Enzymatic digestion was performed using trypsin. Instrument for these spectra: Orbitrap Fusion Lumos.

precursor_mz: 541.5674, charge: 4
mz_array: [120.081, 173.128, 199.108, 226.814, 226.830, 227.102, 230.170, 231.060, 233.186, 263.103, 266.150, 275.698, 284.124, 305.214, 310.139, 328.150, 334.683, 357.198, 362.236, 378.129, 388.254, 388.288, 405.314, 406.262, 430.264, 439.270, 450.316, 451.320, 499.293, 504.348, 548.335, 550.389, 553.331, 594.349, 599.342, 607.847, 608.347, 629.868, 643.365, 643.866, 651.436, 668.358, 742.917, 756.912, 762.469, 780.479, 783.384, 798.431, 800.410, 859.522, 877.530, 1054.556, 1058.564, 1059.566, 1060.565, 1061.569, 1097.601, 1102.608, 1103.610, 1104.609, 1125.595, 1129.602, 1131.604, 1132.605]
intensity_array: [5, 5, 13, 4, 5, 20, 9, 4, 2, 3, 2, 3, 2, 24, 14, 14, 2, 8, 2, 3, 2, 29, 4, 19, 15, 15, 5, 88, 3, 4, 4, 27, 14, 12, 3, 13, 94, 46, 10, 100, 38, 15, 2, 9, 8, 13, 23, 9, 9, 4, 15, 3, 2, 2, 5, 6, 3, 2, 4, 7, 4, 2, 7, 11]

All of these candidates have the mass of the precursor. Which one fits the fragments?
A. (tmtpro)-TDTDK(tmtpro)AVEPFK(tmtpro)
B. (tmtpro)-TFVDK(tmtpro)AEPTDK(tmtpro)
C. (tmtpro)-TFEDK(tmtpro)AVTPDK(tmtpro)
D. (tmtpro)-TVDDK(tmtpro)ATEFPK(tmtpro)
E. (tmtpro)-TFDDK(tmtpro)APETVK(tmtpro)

(tmtpro)-TFDDK(tmtpro)APETVK(tmtpro) (E).

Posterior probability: 99%
Annotated peaks: {"643.87": "b6++", "608.35": "b5++", "451.32": "y1", "651.44": "y3", "550.39": "y2", "305.21": "tag ion", "783.38": "b4", "227.10": "PE internal", "406.26": "b1", "877.53": "y5", "430.26": "y5-H2O++", "439.27": "y5++", "668.36": "b3", "553.33": "b2", "310.14": "PET-H2O internal", "328.15": "PET internal", "780.48": "y4", "199.11": "PE-CO internal", "798.43": "b9-H2O++", "756.91": "b8++", "762.47": "y4-H2O", "120.08": "immonium F", "548.34": "DK(tmtpro) internal", "859.52": "y5-H2O", "504.35": "K(tmtpro)A internal", "231.06": "DD internal", "599.34": "b5-H2O++", "275.70": "y2++", "378.13": "FDD internal", "263.10": "FD internal"}